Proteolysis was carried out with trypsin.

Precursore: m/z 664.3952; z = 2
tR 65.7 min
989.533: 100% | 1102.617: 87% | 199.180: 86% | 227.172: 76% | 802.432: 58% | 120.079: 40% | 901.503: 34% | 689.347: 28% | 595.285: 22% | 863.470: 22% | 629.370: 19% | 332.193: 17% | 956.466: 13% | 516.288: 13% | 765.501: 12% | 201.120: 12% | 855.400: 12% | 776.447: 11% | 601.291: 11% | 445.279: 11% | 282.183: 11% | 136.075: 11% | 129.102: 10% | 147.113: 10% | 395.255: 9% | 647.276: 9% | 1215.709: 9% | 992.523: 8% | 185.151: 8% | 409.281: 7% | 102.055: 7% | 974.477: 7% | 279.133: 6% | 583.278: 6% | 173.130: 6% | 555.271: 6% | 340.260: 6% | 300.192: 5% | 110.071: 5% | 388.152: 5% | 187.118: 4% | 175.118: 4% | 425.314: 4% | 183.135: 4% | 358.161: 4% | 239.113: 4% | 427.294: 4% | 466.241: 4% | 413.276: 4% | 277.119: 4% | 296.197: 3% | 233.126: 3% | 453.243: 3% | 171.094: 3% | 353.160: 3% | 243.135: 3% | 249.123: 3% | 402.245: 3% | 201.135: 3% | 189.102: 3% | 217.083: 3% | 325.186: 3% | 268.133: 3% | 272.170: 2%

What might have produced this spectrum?
1) LLLSVLDELGQK - 0.99

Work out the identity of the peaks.
199.180: a(2)
227.172: b(2)
802.432: y(7)
901.503: y(8)
689.347: y(6)
332.193: y(3)
445.279: y(4)
282.183: internal-LSV-H2O
129.102: y(1)-H2O
147.113: y(1)
409.281: b(4)-H2O
102.055: imm. E
340.260: b(3)
300.192: internal-LSV
358.161: internal-LDE
427.294: b(4)
413.276: internal-LLSV
Another precursor seems to contribute: THNLEPYFESFINNLR (3+), giving y(1) 175.118, b(2) 239.113, b(3) 353.160, y(3) 402.245, b(4) 466.241, y(4) 516.288, b(5) 595.285, y(5) 629.370, y(6) 776.447, b(7) 855.400, y(7) 863.470, y(8) 992.523